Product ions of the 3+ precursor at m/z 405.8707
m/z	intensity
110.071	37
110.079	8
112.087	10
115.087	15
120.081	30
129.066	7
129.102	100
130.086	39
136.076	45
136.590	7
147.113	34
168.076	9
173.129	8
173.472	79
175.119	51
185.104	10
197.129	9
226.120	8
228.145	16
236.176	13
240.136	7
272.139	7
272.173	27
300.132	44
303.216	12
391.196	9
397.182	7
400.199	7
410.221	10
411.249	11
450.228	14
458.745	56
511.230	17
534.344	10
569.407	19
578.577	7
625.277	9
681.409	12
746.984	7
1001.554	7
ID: [+27.9949]-RDPNNYRPR
How sure: 85%
Modified residues: formylation on the N-terminus; Precursor error: -0.2 ppm; Bonds covered: 7 of 8; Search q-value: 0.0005; Stretches of unproven order: Y6-R7
What each peak is: 458.75 (y7(2+)) | 175.12 (y1) | 136.08 (imm(Y)) | 300.13 (b2) | 272.17 (y2) | 511.23 (b4) | 450.23 (y7-NH3(2+)) | 411.25 (y3-NH3) | 410.22 (y6(2+)) | 185.10 (b1) | 112.09 (imm(R-NH3)) | 625.28 (b5) | 272.14 (a2) | 136.59 (y2(2+)) | 397.18 (b3) | 400.20 (precursor-NH3(3+))

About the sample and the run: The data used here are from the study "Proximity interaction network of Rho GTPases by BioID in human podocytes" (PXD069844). The sample was obtained from Homo sapiens. Conditions of this sample: material: immortalized podocytes, streptavidin pulldown; treatment: BioID bait Cdc42; genotype: wild type. Protein cleavage by trypsin. The peptides were measured on Orbitrap Fusion.